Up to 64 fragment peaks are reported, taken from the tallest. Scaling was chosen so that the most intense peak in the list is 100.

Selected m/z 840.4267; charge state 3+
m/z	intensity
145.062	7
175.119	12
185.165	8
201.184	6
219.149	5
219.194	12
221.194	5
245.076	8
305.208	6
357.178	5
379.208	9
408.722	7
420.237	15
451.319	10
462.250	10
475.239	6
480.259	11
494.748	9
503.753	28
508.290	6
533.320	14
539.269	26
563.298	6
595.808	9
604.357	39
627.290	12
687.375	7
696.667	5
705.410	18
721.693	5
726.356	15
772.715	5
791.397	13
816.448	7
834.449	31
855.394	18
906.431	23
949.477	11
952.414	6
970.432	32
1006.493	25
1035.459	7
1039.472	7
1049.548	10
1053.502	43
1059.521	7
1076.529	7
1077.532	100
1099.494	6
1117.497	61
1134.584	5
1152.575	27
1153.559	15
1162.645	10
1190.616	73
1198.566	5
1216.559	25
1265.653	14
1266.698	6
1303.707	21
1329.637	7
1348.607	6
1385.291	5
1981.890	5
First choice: [+304.2054]-DLATEN[+0.9840]GALLVFDEVM[+15.9949]TGFR [0.99]
Modifications: an iTRAQ 8-plex tag on the N-terminus, deamidation on N6 and oxidation on M16
Elemental formula: C104[13C]7H175N26[15N]O37S
Calculated mass: 2518.2568 Da
Precursor mass error: +0.6 ppm
Intensity explained: 71%
Protein: glutamate-1-semialdehyde 2,1-aminomutase (PTTT1_LOCUS9835, A0A8J9S1V9)
Residues: 212-231
Species: Phaeodactylum tricornutum
Observed mass: 2518.258 Da
Labelled peaks:
175.119  y1
245.076  int. EN[+0.9840]
357.178  int. N[+0.9840]GAL
379.208  y3
420.237  b1
462.250  y4-H2O
480.259  y4
533.320  b2
604.357  b3
627.290  y5
705.410  b4
726.356  y6
791.397  y7-CH4SO
816.448  b5-H2O
834.449  b5
855.394  y7
906.431  y8-CH4SO
949.477  b6
952.414  y8-H2O
970.432  y8
1006.493  b7
1053.502  y9-CH4SO
1059.521  b8-H2O
1077.532  b8
1099.494  y9-H2O
1117.497  y9
1190.616  b9
1198.566  y10-H2O
1216.559  y10
1265.653  y11-CH4SO
1303.707  b10
1329.637  y11

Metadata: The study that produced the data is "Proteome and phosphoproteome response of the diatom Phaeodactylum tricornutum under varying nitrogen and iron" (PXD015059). Species sampled: Phaeodactylum tricornutum. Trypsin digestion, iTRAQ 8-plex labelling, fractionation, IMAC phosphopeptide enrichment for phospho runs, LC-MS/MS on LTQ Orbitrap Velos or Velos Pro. Experimental condition: material: cells. Protein cleavage by trypsin. Recorded on LTQ Orbitrap Velos.